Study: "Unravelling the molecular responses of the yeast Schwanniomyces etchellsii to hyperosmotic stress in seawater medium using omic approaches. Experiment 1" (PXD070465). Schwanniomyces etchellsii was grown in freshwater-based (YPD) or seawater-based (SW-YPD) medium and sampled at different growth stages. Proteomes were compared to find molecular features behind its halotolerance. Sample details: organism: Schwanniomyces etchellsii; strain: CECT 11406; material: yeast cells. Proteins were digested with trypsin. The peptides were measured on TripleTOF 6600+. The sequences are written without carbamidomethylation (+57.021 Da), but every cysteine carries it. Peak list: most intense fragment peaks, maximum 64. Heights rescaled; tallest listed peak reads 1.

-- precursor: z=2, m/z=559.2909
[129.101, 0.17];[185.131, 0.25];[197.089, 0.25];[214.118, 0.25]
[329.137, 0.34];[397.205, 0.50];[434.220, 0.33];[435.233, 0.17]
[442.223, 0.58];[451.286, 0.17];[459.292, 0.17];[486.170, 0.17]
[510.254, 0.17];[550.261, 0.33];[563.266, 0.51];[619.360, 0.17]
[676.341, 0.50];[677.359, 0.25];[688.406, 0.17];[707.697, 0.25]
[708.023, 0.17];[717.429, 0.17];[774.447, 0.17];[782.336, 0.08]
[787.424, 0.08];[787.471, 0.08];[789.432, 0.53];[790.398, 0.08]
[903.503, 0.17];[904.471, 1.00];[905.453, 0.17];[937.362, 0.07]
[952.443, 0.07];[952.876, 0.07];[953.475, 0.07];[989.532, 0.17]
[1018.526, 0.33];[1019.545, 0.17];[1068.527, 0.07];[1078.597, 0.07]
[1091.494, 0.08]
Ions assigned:
434.220	y(4)
563.266	y(5) +E
676.341	y(6) +I
789.432	y(7) +L
904.471	y(8) +D
214.118	b(2) +VN
442.223	b(4) +DL
129.101	y(1)-H2O
197.089	b(2)-NH3
953.475	b(9)-H2O
Sequence: VNDLIETDAK [confident]
Bond coverage: 5 of 9
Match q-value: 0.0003
Neutral mass: 1116.567 Da
Residues whose order the peaks leave open: V1-N2, T7-K10